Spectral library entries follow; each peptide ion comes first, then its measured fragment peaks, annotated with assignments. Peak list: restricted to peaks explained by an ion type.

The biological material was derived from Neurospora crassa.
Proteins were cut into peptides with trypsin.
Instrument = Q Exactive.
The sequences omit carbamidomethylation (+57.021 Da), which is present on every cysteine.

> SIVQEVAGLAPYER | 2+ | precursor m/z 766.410
add_peak(101.0720, 8) immonium Q; add_peak(173.1290, 69) a2; add_peak(175.1190, 33) y1; add_peak(185.1290, 7) int. LA; add_peak(201.1240, 64) b2; add_peak(211.1080, 7) int. EV-H2O; add_peak(228.1350, 40) int. VQ; add_peak(229.1180, 2) int. EV
add_peak(230.1140, 5) int. QE-CO; add_peak(233.1290, 6) int. PY-CO; add_peak(240.0980, 8) int. QE-H2O; add_peak(242.1510, 2) int. AGL; add_peak(258.1090, 30) int. QE; add_peak(261.1240, 6) int. PY; add_peak(282.1810, 7) b3-H2O; add_peak(287.1360, 3) y2-NH3
add_peak(300.1910, 14) b3; add_peak(304.1610, 2) y2; add_peak(339.1660, 9) int. VQE-H2O; add_peak(341.2200, 2) int. IVQ; add_peak(357.1780, 37) int. VQE; add_peak(390.1640, 8) int. PYE; add_peak(410.2400, 6) b4-H2O; add_peak(411.2290, 3) b4-NH3
add_peak(428.2530, 6) b4; add_peak(450.1980, 3) y3-NH3; add_peak(539.2850, 12) b5-H2O; add_peak(547.2530, 29) y4-NH3; add_peak(557.2910, 11) b5; add_peak(564.2790, 65) y4; add_peak(607.8110, 6) y11-H2O(2+); add_peak(618.2930, 8) y5-NH3
add_peak(635.3160, 50) y5; add_peak(748.3990, 15) y6; add_peak(805.4220, 85) y7; add_peak(876.4590, 100) y8; add_peak(975.5270, 52) y9; add_peak(1086.5500, 2) y10-H2O; add_peak(1104.5720, 38) y10; add_peak(1215.6040, 8) y11-NH3
add_peak(1232.6340, 19) y11
Chance of being right: 99%

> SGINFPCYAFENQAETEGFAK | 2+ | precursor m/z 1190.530
add_peak(120.0810, 77) immonium F; add_peak(129.1020, 52) y1-H2O; add_peak(130.0860, 11) y1-NH3; add_peak(136.0760, 33) immonium Y; add_peak(143.1180, 27) int. GI-CO; add_peak(147.1130, 38) y1; add_peak(171.1140, 15) int. GI; add_peak(200.1400, 12) y2-H2O
add_peak(205.0980, 11) int. GF; add_peak(218.1500, 41) y2; add_peak(228.1340, 58) int. IN; add_peak(230.0960, 44) int. PC-CO; add_peak(230.1510, 10) a3; add_peak(234.1240, 75) int. NF-CO; add_peak(240.1350, 33) b3-H2O; add_peak(245.1290, 12) int. FP
add_peak(258.0910, 96) int. PC; add_peak(258.1450, 71) b3; add_peak(262.1190, 74) int. NF; add_peak(285.1570, 18) int. GIN; add_peak(324.1010, 12) int. CY; add_peak(354.1790, 16) b4-H2O; add_peak(355.1620, 18) b4-NH3; add_peak(365.2170, 12) y3
add_peak(372.1900, 70) b4; add_peak(395.1390, 18) int. CYA; add_peak(421.1540, 61) int. PCY; add_peak(422.2430, 100) y4; add_peak(491.2590, 12) a5; add_peak(492.1940, 57) int. PCYA; add_peak(501.2460, 14) b5-H2O; add_peak(502.2340, 32) b5-NH3
add_peak(519.2590, 58) b5; add_peak(551.2830, 18) y5; add_peak(652.3320, 62) y6; add_peak(781.3750, 28) y7; add_peak(852.4050, 46) y8; add_peak(1094.5070, 47) y10; add_peak(1223.5410, 43) y11; add_peak(1370.6060, 37) y12
add_peak(1441.6370, 38) y13
Chance of being right: 99%

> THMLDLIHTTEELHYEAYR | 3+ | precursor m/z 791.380
add_peak(110.0720, 100) immonium H; add_peak(136.0760, 11) immonium Y; add_peak(158.0930, 5) y1-NH3; add_peak(175.1190, 22) y1; add_peak(201.1240, 5) int. LD-CO; add_peak(211.1190, 11) a2; add_peak(217.1370, 6) int. ML-CO; add_peak(221.1040, 14) b2-H2O
add_peak(229.1190, 6) int. LD; add_peak(239.1140, 100) b2; add_peak(245.1310, 6) int. ML; add_peak(251.1510, 9) int. IH; add_peak(269.1070, 7) int. HM; add_peak(301.1300, 6) int. HY; add_peak(338.1820, 5) y2; add_peak(342.2040, 10) int. LDL
add_peak(352.1430, 7) b3-H2O; add_peak(360.1600, 24) int. MLD; add_peak(370.1550, 33) b3; add_peak(409.2200, 12) y3; add_peak(419.6960, 9) y6(2+); add_peak(473.2440, 9) int. MLDL; add_peak(538.2590, 9) y4; add_peak(598.2670, 12) b5
add_peak(693.3330, 5) b6-H2O; add_peak(701.3270, 24) y5; add_peak(711.3460, 14) b6; add_peak(765.8530, 16) y12-H2O(2+); add_peak(774.8580, 12) y12(2+); add_peak(824.4350, 7) b7; add_peak(838.3850, 23) y6; add_peak(951.4670, 15) y7
add_peak(1080.5129, 12) y8; add_peak(1209.5630, 8) y9; add_peak(1310.6030, 20) y10; add_peak(1411.6541, 22) y11; add_peak(1548.7130, 13) y12
Chance of being right: 99%